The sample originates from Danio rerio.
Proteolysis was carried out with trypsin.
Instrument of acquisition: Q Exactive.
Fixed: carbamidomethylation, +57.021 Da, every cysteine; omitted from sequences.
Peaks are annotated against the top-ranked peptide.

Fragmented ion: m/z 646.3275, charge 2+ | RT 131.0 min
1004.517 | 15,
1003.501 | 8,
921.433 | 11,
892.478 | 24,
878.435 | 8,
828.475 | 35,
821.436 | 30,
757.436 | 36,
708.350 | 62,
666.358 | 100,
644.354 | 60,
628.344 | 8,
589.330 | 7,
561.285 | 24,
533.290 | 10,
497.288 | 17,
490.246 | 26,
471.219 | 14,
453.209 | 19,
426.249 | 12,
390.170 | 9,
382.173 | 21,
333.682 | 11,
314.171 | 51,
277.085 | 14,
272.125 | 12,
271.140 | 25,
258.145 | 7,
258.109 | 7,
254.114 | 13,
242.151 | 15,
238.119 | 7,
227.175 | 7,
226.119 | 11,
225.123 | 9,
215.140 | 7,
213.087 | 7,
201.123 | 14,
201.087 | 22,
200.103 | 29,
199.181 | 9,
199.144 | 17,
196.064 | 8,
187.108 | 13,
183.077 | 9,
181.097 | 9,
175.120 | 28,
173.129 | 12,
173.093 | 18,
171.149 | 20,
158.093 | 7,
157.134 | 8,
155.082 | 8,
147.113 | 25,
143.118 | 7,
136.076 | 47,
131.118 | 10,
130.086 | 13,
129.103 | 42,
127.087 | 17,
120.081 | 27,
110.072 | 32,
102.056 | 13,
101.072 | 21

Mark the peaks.
101.072 Q immonium, 102.056 a1+, 120.081 F immonium, 158.093 y1-NH3+, 173.093 a2+, 175.120 y1+, 183.077 b2-H2O+, 201.087 b2+, 254.114 b3-H2O+, 271.140 AAQ internal, 272.125 b3+, 382.173 b4-H2O+, 426.249 y4-CH4SO+, 453.209 b5-H2O+, 471.219 b5+, 490.246 y4+, 497.288 y5-CH4SO+, 561.285 y5+, 644.354 y6-CH4SO+, 708.350 y6+, 757.436 y7-CH4SO+, 821.436 y7+, 828.475 y8-CH4SO+, 892.478 y8+, 1003.501 y9-NH3+

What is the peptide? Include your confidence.
EAAQAIFAPM[+15.9949]AR - 0.90; or EAAQAIFPSMAR - 0.10
More than one sequence is compatible with the scan.

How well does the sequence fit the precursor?
The calculated m/z comes out at 646.3268, for an error of +1.1 ppm.

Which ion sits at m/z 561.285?
You are looking at y5+ at m/z 561.285, which corresponds to the last 5 residues (APMAR), charge 1+.